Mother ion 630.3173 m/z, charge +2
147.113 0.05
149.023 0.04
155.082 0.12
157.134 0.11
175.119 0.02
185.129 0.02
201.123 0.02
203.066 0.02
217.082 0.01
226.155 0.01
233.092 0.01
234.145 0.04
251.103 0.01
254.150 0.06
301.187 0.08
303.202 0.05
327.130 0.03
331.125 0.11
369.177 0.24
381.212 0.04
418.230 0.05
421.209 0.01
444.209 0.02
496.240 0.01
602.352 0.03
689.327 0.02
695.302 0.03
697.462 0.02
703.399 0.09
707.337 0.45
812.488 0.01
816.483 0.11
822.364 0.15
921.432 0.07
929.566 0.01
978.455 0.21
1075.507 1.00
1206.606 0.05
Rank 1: ALPGVDPNDFSK
Probability correct: 0.99
Chemical formula: C56H86N14O19
Calculated mass: 1258.6194 Da
Precursor mass error: +0.5 ppm
Intensity explained: 76%
Cleavages seen: 9 of 11
Species: Mus musculus
Order taken from the database: A1-L2, P7-N8
Identified fragments:
  147.11 y1
  155.08 internal PG
  157.13 a2
  185.13 b2
  234.15 y2
  254.15 internal PGV
  327.13 internal DPN
  369.18 internal PGVD
  381.21 y3
  496.24 y4
  689.33 y6-H2O
  707.34 y6
  822.36 y7
  921.43 y8
  978.46 y9
  1075.51 y10

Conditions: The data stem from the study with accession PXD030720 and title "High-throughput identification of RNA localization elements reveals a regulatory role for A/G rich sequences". Derived from Mus musculus. Conditions of this sample: material: RNA pull-down eluate from differentiated neuronal cell lysate; extract: desthiobiotinylated RNA affinity purification. The digest was prepared with trypsin. Analysis was carried out on Q Exactive HF. These are deconvoluted peaks, so an ion of higher charge, the precursor included, can appear at its 1+ m/z.